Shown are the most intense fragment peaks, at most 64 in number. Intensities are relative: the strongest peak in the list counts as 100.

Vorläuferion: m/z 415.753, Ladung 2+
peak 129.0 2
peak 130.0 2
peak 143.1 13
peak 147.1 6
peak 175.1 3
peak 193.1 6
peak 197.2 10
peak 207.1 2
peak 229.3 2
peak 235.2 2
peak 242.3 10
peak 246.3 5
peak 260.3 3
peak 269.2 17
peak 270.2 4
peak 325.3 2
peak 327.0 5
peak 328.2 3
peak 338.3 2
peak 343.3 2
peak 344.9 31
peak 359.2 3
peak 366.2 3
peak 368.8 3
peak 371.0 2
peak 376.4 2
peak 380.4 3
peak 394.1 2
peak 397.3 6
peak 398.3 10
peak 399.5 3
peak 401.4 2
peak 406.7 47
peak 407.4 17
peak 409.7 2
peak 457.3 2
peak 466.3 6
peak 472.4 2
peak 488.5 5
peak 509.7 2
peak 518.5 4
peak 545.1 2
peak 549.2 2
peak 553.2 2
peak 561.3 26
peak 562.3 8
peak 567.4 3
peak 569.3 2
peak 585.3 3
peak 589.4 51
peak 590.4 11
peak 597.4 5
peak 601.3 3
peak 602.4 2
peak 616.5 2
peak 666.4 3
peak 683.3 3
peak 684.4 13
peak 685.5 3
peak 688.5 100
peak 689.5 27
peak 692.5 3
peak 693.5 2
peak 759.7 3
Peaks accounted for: y(6) = 688.5, y(5) = 589.4, parent-H2O++ = 406.7, y(6)++ = 344.9, y(6) iso1 = 689.5, b(2) = 143.1, b(7) = 684.4, y(5) iso1 = 590.4, b(3) = 242.3, y(1) = 147.1, y(2) = 246.3, y(4) = 488.5, b(7) iso1 = 685.5, b(6) = 585.3, b(6)-H2O = 567.4, b(7)-H2O = 666.4, y(2)-NH3 = 229.3, b(4) = 343.3
Putative IDs: {"AAVTELVK": "99%"}
Modified residues: none; Molecular formula: C37H67N9O12; Bond coverage: 5 of 7; Neutral mass: 829.491 Da; Residues the ladder does not order: E5-L6

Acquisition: The study's record names Bathymodiolus thermophilus and Bathymodiolus azoricus. Enzyme: trypsin. Low-resolution MS/MS; allow 0.5 m/z on fragment masses.